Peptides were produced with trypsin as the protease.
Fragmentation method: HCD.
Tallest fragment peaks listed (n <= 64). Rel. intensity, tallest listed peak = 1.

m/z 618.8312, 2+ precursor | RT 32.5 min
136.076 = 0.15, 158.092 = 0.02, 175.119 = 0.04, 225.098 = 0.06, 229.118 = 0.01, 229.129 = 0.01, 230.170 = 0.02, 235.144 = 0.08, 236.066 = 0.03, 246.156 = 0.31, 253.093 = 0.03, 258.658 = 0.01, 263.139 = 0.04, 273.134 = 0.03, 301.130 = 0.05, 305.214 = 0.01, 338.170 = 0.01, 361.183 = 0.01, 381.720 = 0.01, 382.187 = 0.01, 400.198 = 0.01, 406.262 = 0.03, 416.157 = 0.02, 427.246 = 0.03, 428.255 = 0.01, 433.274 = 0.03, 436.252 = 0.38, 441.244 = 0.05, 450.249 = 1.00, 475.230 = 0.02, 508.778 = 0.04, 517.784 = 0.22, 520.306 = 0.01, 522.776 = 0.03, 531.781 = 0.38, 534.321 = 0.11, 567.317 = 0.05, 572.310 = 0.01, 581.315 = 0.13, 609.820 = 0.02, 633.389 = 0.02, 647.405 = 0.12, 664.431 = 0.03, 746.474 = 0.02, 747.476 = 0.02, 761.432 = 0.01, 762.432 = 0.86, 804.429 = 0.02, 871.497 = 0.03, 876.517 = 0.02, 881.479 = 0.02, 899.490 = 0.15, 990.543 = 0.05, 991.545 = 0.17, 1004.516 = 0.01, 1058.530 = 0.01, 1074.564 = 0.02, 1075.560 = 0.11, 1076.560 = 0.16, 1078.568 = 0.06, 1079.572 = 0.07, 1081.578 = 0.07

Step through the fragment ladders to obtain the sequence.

The precursor has m/z 618.8312 and charge 2+, which gives a neutral mass of 1235.648 Da.

b ions: N-terminus first, starting mass one proton (1.007):
b1 406.262: +405.255 = T with the terminal +304.21
b2 534.321: +128.059 = Q
b3 647.405: +113.084 = L/I
b4 762.432: +115.027 = D
b5 899.490: +137.058 = H
Last b -> MH+ - H2O (whole peptide): 319.15 = a mass that would fit R + Y

That gives [TMTpro]-TQLDH{319.15}; these steps do not settle the rest. L stands for leucine or isoleucine, which have the same mass.

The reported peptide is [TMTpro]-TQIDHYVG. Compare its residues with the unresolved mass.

319.15 Da is YVG, whose residues add up to 319.153.
The peptide's calculated mass is 1235.647 Da.

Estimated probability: 99%
Marked peaks:
mz,ion
136.076,immonium Y
225.098,DH-CO internal
229.118,ID internal
235.144,YV-CO internal
253.093,DH internal
263.139,YV internal
273.134,HY-CO internal
301.130,HY internal
305.214,tag ion
338.170,y3
400.198,HYV internal
406.262,b1
416.157,DHY internal
441.244,b5-H2O 2+
450.249,b5 2+
475.230,y4
522.776,b6-H2O 2+
531.781,b6 2+
534.321,b2
572.310,b7-H2O 2+
581.315,b7 2+
609.820,p-H2O 2+
647.405,b3
762.432,b4
871.497,a5
881.479,b5-H2O
899.490,b5